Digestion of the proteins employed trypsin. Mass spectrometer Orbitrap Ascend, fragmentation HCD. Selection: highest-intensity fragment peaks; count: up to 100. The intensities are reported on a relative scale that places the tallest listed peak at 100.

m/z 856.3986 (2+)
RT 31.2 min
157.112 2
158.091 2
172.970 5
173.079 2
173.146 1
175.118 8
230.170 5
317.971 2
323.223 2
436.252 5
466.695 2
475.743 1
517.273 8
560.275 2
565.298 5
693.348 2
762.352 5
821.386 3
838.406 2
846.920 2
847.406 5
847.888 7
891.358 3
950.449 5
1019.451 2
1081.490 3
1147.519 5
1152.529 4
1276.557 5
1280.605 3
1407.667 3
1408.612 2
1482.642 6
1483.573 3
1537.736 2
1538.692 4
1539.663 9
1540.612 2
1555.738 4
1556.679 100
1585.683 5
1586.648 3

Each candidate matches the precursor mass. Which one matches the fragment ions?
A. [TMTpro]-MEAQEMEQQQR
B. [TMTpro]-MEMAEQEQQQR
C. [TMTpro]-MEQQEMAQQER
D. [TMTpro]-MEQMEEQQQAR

Which one? C, [TMTpro]-MEQQEMAQQER.

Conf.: 0.99
Marked peaks:
158.091: y1-NH3
175.118: y1
436.252: b1
560.275: y4
565.298: b2
693.348: b3
762.352: y6
847.888: precursor-NH3^2+
950.449: b5
1019.451: y8
1081.490: b6
1147.519: y9
1152.529: b7
1276.557: y10